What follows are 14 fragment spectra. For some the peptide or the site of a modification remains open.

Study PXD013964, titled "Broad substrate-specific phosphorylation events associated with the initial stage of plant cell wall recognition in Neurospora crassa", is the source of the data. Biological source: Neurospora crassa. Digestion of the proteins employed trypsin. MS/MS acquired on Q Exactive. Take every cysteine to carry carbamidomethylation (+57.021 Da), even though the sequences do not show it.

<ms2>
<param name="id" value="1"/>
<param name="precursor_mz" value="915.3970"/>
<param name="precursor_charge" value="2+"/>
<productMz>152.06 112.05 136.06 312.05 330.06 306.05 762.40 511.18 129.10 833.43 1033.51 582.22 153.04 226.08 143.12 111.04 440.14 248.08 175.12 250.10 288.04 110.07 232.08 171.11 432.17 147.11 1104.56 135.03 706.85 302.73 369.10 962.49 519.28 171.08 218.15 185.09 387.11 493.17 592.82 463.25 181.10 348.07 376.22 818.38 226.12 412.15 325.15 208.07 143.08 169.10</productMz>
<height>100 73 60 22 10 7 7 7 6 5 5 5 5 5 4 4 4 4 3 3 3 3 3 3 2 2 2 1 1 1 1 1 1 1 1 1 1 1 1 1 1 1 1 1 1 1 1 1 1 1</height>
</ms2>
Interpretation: AVSS(ph)DDAAAEAPTTSSAAK (55%); alternatively AVS(ph)SDDAAAEAPTTSSAAK (35%)
What each peak is (top candidate): 129.10 -> y1-H2O; 143.12 -> a2; 147.11 -> y1; 171.11 -> b2; 218.15 -> y2; 376.22 -> y4; 463.25 -> y5; 762.40 -> y8; 833.43 -> y9; 962.49 -> y10; 1033.51 -> y11; 1104.56 -> y12

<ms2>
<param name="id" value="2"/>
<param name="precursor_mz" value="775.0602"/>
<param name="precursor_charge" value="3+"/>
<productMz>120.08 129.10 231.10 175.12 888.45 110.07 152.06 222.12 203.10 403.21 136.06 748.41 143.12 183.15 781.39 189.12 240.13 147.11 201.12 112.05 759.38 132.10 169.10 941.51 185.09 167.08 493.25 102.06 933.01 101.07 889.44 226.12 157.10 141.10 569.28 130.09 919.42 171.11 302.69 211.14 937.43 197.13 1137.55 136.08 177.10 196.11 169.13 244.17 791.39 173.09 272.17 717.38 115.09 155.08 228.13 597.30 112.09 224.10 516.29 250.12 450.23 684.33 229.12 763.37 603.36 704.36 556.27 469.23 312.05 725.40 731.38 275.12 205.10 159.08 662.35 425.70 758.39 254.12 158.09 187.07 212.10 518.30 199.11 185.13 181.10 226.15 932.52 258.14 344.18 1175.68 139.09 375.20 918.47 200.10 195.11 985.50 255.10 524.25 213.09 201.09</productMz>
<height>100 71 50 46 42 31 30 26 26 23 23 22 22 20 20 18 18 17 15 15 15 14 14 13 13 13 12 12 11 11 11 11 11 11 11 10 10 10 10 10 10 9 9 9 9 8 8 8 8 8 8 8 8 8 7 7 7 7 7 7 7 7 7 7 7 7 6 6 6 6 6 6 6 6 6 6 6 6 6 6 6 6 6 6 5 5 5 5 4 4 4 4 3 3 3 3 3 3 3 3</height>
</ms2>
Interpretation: TELPPRLPLSALSS(ph)PSFTSSR (85%); alternatively TELPPRLPLSALS(ph)SPSFTSSR (10%)
Elemental formula: C99H164N27O35P; Theoretical neutral mass: 2322.1621 Da; Error: -1.4 ppm
What each peak is (top candidate): 102.06 -> Imm-E; 112.09 -> Imm-R-NH3; 120.08 -> Imm-F; 158.09 -> y1-NH3; 175.12 -> y1; 203.10 -> a2; 213.09 -> b2-H2O; 231.10 -> b2; 344.18 -> b3; 425.70 -> y8-H3PO4++; 450.23 -> y4; 469.23 -> y9-H3PO4++; 597.30 -> y5; 684.33 -> y6; 763.37 -> y7-H2O; 781.39 -> y7; 937.43 -> y9-H3PO4; 941.51 -> y18-H3PO4++; 1175.68 -> b11

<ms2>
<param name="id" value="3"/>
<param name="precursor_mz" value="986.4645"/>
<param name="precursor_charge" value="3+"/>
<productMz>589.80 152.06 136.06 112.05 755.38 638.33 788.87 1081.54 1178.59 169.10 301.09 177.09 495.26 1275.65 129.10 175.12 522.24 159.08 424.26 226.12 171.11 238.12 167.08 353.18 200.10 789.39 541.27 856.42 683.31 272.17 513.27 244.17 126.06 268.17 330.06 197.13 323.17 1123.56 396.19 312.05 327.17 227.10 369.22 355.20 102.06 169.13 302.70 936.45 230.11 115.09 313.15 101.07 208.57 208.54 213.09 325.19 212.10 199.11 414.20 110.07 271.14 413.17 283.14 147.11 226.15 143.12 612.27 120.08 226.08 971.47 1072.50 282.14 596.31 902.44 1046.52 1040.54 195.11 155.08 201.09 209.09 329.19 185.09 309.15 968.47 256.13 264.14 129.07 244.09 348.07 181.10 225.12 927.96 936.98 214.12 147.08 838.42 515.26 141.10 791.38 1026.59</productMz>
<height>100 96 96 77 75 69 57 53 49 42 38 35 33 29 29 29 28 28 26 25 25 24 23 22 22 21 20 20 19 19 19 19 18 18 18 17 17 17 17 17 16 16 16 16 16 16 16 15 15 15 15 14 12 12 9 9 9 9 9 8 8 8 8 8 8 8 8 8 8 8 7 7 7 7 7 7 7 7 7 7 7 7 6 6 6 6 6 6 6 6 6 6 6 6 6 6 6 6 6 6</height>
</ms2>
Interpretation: TGSPAVTPGPGHNLS(ph)AASPPPQTPGGSQGPR (55%); alternatively TGSPAVTPGPGHNLSAAS(ph)PPPQTPGGSQGPR (35%)
What each peak is (top candidate): 101.07 -> Imm-Q; 110.07 -> Imm-H; 159.08 -> b2; 175.12 -> y1; 212.10 -> internal GPG; 230.11 -> internal AAS; 238.12 -> internal SPA-H2O; 256.13 -> internal SPA; 264.14 -> y5-NH3++; 268.17 -> internal PAV; 272.17 -> y2; 282.14 -> internal SPP; 309.15 -> internal PGPG; 313.15 -> internal GSPA; 323.17 -> internal PPQ; 327.17 -> internal PQT; 329.19 -> y3; 353.18 -> internal TPGP; 355.20 -> internal SPAV; 369.22 -> internal PAVT; 396.19 -> b5-H2O; 414.20 -> b5; 495.26 -> b6-H2O; 513.27 -> b6; 541.27 -> y11++; 589.80 -> y12++; 596.31 -> b7-H2O; 638.33 -> y13++; 755.38 -> y8; 838.42 -> y9-H2O; 856.42 -> y9; 1046.52 -> y22-H3PO4++; 1081.54 -> y11; 1123.56 -> y24-H3PO4++; 1178.59 -> y12; 1275.65 -> y13

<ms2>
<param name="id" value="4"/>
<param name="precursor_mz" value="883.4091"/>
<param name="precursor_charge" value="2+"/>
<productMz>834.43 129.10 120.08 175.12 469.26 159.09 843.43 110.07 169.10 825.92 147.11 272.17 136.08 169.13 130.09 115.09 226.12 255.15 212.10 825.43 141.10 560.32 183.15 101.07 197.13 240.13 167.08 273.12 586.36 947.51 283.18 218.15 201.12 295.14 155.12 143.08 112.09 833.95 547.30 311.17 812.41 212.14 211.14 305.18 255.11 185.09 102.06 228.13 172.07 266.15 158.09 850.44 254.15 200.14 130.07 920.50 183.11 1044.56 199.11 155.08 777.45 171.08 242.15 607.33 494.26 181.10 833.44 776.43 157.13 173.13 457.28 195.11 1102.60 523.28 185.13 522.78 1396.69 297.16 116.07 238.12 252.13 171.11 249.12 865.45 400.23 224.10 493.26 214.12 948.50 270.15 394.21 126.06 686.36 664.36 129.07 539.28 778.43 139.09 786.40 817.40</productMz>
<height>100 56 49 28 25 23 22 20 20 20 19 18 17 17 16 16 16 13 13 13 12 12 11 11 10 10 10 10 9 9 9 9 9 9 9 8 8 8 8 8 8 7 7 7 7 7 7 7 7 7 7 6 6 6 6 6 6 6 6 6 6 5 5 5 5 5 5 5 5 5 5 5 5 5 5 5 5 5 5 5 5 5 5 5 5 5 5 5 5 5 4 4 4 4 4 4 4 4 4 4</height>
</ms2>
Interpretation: GNTFEIS(ph)PHRFQPR (99%)
Elemental formula: C75H113N24O24P; Theoretical neutral mass: 1764.8097 Da; Error: -3.4 ppm
What each peak is: 101.07 -> Imm-Q; 102.06 -> Imm-E; 110.07 -> Imm-H; 112.09 -> Imm-R-NH3; 120.08 -> Imm-F; 158.09 -> y1-NH3; 172.07 -> b2; 175.12 -> y1; 255.11 -> b3-H2O; 255.15 -> y2-NH3; 272.17 -> y2; 273.12 -> b3; 400.23 -> y3; 469.26 -> y7++; 547.30 -> y4; 560.32 -> y9-H3PO4++; 834.43 -> prec-H3PO4++; 1396.69 -> b12-H3PO4

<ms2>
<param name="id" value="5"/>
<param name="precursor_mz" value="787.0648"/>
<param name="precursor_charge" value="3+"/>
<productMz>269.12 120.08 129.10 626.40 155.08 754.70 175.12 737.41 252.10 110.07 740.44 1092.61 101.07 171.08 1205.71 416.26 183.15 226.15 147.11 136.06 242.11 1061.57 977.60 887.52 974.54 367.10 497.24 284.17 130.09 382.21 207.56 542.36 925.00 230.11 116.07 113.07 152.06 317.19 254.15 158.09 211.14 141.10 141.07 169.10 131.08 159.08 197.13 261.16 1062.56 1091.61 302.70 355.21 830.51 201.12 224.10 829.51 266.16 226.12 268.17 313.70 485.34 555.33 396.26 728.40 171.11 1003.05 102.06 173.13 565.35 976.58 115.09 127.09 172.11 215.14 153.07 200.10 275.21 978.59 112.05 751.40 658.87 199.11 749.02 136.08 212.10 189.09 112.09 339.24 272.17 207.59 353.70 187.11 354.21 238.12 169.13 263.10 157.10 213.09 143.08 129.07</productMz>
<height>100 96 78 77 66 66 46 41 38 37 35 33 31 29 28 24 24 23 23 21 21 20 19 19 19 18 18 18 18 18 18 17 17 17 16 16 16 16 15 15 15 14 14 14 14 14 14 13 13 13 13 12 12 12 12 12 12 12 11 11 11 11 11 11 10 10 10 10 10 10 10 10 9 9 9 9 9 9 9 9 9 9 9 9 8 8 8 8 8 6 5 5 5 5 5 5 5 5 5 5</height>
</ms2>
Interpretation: KPVFT(ph)PTTSTSASSFNPIVAAR (60%); alternatively KPVFTPTTSTS(ph)ASSFNPIVAAR (10%); alternatively KPVFTPTTS(ph)TSASSFNPIVAAR (5%); alternatively KPVFTPT(ph)TSTSASSFNPIVAAR (5%)
What each peak is (top candidate): 112.09 -> Imm-R-NH3; 120.08 -> Imm-F; 158.09 -> y1-NH3; 175.12 -> y1; 226.15 -> b2; 313.70 -> y6++; 317.19 -> y3; 416.26 -> y4; 555.33 -> b5-H3PO4; 626.40 -> y6; 740.44 -> y7; 887.52 -> y8; 974.54 -> y9; 1061.57 -> y10

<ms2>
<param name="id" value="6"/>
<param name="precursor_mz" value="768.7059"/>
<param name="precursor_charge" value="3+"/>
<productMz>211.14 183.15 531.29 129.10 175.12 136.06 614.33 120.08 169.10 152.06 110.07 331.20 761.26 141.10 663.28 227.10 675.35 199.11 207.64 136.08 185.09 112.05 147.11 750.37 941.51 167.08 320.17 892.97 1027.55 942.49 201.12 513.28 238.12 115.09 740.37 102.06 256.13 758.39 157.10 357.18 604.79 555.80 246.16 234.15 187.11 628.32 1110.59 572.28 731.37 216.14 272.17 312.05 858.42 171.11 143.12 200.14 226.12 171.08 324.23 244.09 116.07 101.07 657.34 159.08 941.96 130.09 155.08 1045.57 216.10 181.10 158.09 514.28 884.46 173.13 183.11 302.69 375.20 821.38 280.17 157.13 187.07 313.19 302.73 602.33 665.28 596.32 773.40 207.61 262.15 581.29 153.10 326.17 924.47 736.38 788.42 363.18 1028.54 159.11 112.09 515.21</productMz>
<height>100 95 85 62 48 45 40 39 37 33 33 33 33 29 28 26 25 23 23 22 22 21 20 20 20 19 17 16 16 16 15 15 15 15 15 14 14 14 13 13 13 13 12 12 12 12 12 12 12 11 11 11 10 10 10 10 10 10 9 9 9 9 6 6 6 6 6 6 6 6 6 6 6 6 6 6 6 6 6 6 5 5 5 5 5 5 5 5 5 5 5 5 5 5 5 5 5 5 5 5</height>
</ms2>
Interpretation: IPLPASFGSKT(ph)PTSKT(ph)PTASR (80%)
What each peak is: 112.09 -> Imm-R-NH3; 120.08 -> Imm-F; 158.09 -> y1-NH3; 175.12 -> y1; 183.15 -> a2; 211.14 -> b2; 238.12 -> internal PAS-H2O; 256.13 -> internal PAS; 262.15 -> y2; 324.23 -> b3; 357.18 -> internal PTAS; 513.28 -> y5-H2O; 514.28 -> y10-H3PO4++; 531.29 -> y5; 581.29 -> b11-H2O++; 604.79 -> y11-H3PO4++; 614.33 -> y6-H3PO4; 941.96 -> y18-H3PO4++; 1027.55 -> y10-H3PO4

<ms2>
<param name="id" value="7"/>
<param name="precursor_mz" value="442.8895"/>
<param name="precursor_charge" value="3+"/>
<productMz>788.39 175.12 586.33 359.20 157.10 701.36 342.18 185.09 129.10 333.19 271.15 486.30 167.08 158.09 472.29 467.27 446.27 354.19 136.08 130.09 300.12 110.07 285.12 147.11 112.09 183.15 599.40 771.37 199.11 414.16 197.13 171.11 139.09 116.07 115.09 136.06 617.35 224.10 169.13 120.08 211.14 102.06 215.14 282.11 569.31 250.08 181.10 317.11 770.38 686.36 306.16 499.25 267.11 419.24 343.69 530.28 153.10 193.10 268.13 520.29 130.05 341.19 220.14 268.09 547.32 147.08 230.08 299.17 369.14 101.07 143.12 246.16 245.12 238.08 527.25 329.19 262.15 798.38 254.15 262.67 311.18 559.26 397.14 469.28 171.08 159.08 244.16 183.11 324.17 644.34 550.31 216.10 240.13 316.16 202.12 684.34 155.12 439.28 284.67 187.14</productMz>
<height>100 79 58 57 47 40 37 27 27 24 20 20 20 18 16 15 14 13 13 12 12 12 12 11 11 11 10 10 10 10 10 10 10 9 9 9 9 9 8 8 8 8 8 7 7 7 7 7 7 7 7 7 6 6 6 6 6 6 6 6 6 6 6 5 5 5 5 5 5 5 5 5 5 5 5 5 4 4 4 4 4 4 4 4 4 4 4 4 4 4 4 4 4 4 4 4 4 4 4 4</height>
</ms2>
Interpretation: RNT(ph)ITNTLSAR (80%); alternatively RNTIT(ph)NTLSAR (15%)
What each peak is (top candidate): 112.09 -> Imm-R-NH3; 158.09 -> y1-NH3; 175.12 -> y1; 246.16 -> y2; 271.15 -> b2; 284.67 -> b5-H3PO4++; 316.16 -> y3-NH3; 333.19 -> y3; 354.19 -> b3-H3PO4; 446.27 -> y4; 467.27 -> b4-H3PO4; 547.32 -> y5; 644.34 -> y6-NH3

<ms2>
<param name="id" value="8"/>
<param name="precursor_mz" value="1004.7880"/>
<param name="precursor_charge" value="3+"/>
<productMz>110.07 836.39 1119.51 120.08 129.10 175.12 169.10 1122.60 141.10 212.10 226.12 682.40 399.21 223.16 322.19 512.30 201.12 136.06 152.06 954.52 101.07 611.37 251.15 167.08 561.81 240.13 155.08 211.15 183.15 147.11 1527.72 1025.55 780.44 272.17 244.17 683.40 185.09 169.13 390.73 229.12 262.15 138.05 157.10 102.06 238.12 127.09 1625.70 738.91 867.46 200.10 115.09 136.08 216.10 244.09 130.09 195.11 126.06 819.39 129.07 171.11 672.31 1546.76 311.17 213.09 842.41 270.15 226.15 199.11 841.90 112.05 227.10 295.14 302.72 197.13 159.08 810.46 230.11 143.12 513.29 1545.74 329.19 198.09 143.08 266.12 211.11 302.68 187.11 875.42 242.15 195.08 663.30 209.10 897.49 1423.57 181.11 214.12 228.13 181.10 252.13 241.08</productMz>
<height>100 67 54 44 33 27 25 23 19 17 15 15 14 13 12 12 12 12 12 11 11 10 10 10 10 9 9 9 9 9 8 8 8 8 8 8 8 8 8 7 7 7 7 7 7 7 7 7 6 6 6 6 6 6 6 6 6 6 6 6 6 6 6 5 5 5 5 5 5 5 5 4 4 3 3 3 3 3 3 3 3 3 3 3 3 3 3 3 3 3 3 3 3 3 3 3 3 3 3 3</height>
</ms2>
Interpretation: EPAPS(ph)YRQSFDTLAHIPADPNSSEFR (55%); alternatively EPAPSYRQS(ph)FDTLAHIPADPNSSEFR (20%); alternatively EPAPSYRQSFDT(ph)LAHIPADPNSSEFR (15%)
What each peak is (top candidate): 101.07 -> Imm-Q; 102.06 -> a1; 110.07 -> Imm-H; 120.08 -> Imm-F; 136.08 -> Imm-Y; 175.12 -> y1; 199.11 -> a2; 226.12 -> y3++; 227.10 -> b2; 270.15 -> a3; 322.19 -> y2; 819.39 -> y15-NH3++; 836.39 -> y7; 841.90 -> b15-H3PO4++; 1119.51 -> y10; 1545.74 -> b14-H3PO4; 1546.76 -> b14-H3PO4 13C; 1625.70 -> b14-H2O

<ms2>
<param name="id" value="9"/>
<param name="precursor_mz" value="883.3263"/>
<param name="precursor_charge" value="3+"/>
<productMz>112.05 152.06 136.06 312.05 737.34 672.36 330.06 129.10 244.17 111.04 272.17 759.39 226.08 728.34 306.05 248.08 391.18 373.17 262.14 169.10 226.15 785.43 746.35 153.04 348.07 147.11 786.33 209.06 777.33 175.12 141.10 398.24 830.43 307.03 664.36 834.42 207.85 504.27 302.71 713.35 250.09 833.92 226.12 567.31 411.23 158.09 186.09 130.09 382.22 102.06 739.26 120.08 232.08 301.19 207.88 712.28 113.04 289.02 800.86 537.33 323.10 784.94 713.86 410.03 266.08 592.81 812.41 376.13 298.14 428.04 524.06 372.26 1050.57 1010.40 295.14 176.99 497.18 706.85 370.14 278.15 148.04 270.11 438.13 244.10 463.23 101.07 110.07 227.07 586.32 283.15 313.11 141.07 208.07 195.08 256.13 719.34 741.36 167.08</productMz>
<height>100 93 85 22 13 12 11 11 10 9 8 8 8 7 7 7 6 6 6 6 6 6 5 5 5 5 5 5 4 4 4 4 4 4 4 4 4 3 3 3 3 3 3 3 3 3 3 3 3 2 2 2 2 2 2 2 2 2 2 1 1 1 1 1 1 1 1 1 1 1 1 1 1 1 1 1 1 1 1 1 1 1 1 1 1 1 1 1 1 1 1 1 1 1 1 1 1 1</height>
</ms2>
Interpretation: (pyro)-QNGGDKEGS(ph)GDENGS(ph)DQASPAIEDK (85%)
Elemental formula: C97H152N30O53P2; Theoretical neutral mass: 2646.9596 Da; Error: -1.0 ppm
What each peak is: 101.07 -> Imm-Q; 102.06 -> Imm-E; 129.10 -> y1-H2O; 130.09 -> y1-NH3; 147.11 -> y1; 208.07 -> b2-H2O; 209.06 -> b2-NH3; 226.08 -> b2; 262.14 -> y2; 266.08 -> b3-NH3; 323.10 -> b4-NH3; 373.17 -> y3-H2O; 391.18 -> y3; 438.13 -> b5-NH3; 504.27 -> y4; 672.36 -> y6; 712.28 -> b7; 759.39 -> y7; 812.41 -> y8-H2O; 830.43 -> y8

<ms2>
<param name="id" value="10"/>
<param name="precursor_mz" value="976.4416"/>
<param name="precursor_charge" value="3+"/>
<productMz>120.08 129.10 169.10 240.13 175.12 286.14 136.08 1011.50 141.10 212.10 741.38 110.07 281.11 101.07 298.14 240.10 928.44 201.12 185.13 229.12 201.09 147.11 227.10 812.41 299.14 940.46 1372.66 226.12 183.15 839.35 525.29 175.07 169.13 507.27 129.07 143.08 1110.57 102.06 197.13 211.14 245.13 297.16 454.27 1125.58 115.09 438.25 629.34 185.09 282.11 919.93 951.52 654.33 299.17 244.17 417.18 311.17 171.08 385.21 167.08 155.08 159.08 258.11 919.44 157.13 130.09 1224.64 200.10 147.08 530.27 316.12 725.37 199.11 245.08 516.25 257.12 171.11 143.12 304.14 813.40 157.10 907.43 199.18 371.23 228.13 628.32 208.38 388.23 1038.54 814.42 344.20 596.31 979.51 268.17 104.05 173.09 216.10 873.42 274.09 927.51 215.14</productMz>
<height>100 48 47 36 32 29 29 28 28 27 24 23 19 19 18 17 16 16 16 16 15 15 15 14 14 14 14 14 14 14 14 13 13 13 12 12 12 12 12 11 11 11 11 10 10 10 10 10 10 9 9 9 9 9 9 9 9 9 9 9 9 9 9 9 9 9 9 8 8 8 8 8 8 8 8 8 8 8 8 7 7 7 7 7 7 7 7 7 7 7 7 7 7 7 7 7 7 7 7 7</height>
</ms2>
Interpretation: SSTQS(ph)TADEAELAAIDFVAQSAEHNVR (35%); alternatively SSTQST(ph)ADEAELAAIDFVAQSAEHNVR (20%); alternatively SST(ph)QSTADEAELAAIDFVAQSAEHNVR (20%); alternatively S(ph)STQSTADEAELAAIDFVAQSAEHNVR (5%)
What each peak is (top candidate): 101.07 -> Imm-Q; 102.06 -> Imm-E; 110.07 -> Imm-H; 120.08 -> Imm-F; 147.08 -> a2; 175.07 -> b2; 175.12 -> y1; 258.11 -> b3-H2O; 299.17 -> internal VAQ; 316.12 -> internal ADE; 385.21 -> internal AELA; 388.23 -> y3; 525.29 -> y4; 654.33 -> y5; 725.37 -> y6; 812.41 -> y7; 814.42 -> y15++; 940.46 -> y8; 1011.50 -> y9; 1110.57 -> y10; 1372.66 -> y12

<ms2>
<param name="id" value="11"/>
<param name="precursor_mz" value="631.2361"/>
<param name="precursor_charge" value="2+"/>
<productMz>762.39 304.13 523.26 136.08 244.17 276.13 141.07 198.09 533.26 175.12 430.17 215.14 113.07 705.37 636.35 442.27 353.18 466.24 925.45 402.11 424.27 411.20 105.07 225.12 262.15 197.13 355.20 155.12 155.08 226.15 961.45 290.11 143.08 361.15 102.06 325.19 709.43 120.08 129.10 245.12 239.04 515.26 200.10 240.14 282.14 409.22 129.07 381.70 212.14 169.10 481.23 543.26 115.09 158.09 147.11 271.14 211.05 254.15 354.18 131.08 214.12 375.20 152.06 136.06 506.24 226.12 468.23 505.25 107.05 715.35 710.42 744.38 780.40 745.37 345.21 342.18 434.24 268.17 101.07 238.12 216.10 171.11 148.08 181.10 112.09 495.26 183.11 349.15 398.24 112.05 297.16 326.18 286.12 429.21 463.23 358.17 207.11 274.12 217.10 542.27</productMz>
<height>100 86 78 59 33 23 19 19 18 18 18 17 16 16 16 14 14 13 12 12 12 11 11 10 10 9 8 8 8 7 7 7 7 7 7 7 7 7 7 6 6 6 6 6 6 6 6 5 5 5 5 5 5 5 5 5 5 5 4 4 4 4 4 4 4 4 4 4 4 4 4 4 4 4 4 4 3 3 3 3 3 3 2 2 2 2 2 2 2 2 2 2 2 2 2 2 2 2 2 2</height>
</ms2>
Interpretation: S(ph)AYGS(ph)IGGFSR (99%)
Elemental formula: C48H74N14O22P2; Theoretical neutral mass: 1260.4577 Da; Error: -0.1 ppm
What each peak is: 112.09 -> Imm-R-NH3; 120.08 -> Imm-F; 136.08 -> Imm-Y; 141.07 -> b2-H3PO4; 158.09 -> y1-NH3; 171.11 -> internal IG; 175.12 -> y1; 211.05 -> a2; 239.04 -> b2; 245.12 -> y2-NH3; 262.15 -> y2; 304.13 -> b3-H3PO4; 349.15 -> internal GGFS; 353.18 -> y7-H3PO4++; 361.15 -> b4-H3PO4; 375.20 -> internal IGGF; 381.70 -> y8-H3PO4++; 402.11 -> b3; 409.22 -> y3; 463.23 -> y9-H3PO4++; 466.24 -> y4; 505.25 -> y5-H2O; 506.24 -> y5-NH3; 523.26 -> y5; 636.35 -> y6; 705.37 -> y7-H3PO4; 762.39 -> y8-H3PO4; 925.45 -> y9-H3PO4

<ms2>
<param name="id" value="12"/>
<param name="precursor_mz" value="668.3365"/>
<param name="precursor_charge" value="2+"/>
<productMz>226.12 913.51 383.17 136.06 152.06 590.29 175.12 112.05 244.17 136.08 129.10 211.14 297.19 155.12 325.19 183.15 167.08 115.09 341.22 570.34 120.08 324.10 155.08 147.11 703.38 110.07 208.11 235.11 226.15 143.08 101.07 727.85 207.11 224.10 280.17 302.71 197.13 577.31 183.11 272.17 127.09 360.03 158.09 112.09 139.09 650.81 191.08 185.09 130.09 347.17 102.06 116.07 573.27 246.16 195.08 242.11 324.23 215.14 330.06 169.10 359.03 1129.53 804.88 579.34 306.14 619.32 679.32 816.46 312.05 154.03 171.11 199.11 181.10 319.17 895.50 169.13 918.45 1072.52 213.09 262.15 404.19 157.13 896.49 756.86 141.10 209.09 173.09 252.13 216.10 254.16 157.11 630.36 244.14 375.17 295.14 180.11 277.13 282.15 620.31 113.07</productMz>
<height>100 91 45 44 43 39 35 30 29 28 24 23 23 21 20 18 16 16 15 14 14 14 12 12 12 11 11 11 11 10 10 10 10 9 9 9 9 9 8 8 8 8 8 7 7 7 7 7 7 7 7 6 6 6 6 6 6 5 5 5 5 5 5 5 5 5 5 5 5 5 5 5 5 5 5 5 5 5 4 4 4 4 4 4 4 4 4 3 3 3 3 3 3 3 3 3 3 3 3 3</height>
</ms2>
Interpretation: AAT(ph)VPILPSSSGR (98%)
Elemental formula: C54H95N16O21P; Theoretical neutral mass: 1334.6595 Da; Error: -0.8 ppm
What each peak is: 112.09 -> Imm-R-NH3; 115.09 -> a2; 143.08 -> b2; 157.11 -> y1-H2O; 158.09 -> y1-NH3; 175.12 -> y1; 226.12 -> b3-H3PO4; 319.17 -> y3; 324.10 -> b3; 324.23 -> internal PIL; 325.19 -> b4-H3PO4; 573.27 -> y6-NH3; 590.29 -> y6; 703.38 -> y7; 816.46 -> y8; 895.50 -> y9-H2O; 913.51 -> y9

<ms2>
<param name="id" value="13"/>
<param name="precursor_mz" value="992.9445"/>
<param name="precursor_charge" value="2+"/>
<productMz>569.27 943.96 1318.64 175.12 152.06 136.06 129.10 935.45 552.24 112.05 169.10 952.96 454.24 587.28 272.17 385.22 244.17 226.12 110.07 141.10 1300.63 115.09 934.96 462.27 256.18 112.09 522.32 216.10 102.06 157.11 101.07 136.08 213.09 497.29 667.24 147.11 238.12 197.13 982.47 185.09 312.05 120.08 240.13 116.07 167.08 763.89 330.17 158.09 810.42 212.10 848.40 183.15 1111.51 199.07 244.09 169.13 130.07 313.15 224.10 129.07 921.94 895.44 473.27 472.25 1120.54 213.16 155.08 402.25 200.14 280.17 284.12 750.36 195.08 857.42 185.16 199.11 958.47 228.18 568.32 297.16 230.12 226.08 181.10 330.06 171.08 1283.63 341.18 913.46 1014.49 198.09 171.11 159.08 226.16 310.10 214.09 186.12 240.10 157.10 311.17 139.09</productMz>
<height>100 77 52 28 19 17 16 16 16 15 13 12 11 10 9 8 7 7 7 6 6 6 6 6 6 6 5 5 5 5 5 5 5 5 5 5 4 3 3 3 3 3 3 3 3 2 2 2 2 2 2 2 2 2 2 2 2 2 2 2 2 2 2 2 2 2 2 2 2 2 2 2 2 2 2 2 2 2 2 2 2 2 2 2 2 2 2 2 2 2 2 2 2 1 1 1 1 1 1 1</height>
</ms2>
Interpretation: RVES(ph)DPTSWQQETSVR (90%)
Elemental formula: C79H126N25O33P; Theoretical neutral mass: 1983.8687 Da; Error: +2.9 ppm
What each peak is: 101.07 -> Imm-Q; 102.06 -> Imm-E; 112.09 -> Imm-R-NH3; 157.11 -> y1-H2O; 158.09 -> y1-NH3; 171.11 -> internal PT-CO; 175.12 -> y1; 181.10 -> internal PT-H2O; 185.09 -> internal DP-CO; 199.11 -> internal PT; 213.09 -> internal DP; 228.18 -> a2; 256.18 -> b2; 385.22 -> b3; 454.24 -> b4-H3PO4; 462.27 -> y4; 569.27 -> b5-H3PO4; 667.24 -> b5; 943.96 -> prec-H3PO4++; 1120.54 -> y9; 1300.63 -> y11-H2O; 1318.64 -> y11

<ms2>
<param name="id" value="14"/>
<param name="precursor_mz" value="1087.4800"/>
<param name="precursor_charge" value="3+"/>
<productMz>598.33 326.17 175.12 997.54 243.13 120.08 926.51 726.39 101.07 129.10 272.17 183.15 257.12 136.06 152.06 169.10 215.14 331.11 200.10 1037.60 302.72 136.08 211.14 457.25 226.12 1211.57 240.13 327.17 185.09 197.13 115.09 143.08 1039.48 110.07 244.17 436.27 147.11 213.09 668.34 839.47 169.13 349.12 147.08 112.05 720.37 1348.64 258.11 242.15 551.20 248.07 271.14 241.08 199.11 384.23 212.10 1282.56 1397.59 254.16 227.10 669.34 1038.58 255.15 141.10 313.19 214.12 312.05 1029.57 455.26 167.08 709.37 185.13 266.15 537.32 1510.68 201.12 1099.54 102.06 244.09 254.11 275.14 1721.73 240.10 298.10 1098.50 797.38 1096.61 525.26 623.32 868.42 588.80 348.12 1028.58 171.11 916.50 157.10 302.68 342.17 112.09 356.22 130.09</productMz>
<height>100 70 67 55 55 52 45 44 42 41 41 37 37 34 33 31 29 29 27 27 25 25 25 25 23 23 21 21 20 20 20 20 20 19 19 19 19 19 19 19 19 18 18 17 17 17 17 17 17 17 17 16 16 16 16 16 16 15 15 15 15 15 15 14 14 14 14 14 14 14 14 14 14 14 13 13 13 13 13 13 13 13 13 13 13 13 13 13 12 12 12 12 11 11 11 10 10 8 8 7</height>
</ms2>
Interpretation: LAQADQFSDDSDTDPLDYS(ph)VASLQPASAPR (35%); alternatively LAQADQFSDDSDTDPLDY(ph)SVASLQPASAPR (25%); alternatively LAQADQFS(ph)DDSDTDPLDYSVASLQPASAPR (15%); alternatively LAQADQFSDDS(ph)DTDPLDYSVASLQPASAPR (5%)
What each peak is (top candidate): 101.07 -> Imm-Q; 112.09 -> Imm-R-NH3; 120.08 -> Imm-F; 136.08 -> Imm-Y; 175.12 -> y1; 185.13 -> b2; 255.15 -> y2-NH3; 271.14 -> internal AQA; 272.17 -> y2; 313.19 -> b3; 326.17 -> internal DPL; 327.17 -> internal PASA; 384.23 -> b4; 598.33 -> y6; 709.37 -> y7-NH3; 726.39 -> y7; 839.47 -> y8; 926.51 -> y9; 997.54 -> y10; 1096.61 -> y11